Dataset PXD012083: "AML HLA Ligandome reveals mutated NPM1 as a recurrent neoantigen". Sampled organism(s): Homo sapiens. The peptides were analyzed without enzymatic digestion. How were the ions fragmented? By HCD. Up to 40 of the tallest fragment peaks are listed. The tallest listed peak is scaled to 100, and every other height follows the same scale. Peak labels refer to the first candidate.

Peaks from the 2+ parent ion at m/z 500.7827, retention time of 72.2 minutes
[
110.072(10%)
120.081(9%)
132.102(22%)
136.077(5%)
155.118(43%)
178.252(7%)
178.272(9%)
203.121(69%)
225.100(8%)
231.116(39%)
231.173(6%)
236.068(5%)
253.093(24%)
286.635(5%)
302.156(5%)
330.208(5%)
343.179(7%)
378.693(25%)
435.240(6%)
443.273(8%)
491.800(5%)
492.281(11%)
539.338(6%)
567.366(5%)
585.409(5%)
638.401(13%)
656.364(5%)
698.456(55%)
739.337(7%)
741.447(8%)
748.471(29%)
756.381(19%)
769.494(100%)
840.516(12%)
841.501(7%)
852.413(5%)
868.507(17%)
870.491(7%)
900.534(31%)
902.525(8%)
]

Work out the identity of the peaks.
748.471 is y6, 378.693 is b6^2, 253.093 is b2, 132.102 is y1, 756.381 is b6, 868.507 is y7-NH3, 110.072 is imm(H), 443.273 is y7^2, 225.100 is a2, 343.179 is b5^2, 435.240 is b7^2, 286.635 is b4^2, 585.409 is y5, 136.077 is imm(Y)

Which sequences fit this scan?
DHYRIALL (confident)

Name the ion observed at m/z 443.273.
Ion y7^2 is the peak at m/z 443.273: the last 7 residues (HYRIALL), charge 2+.

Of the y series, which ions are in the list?
y1, y5, y6 and y7.

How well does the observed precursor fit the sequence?
The mass error is +0.7 ppm, as the calculated m/z is 500.7824.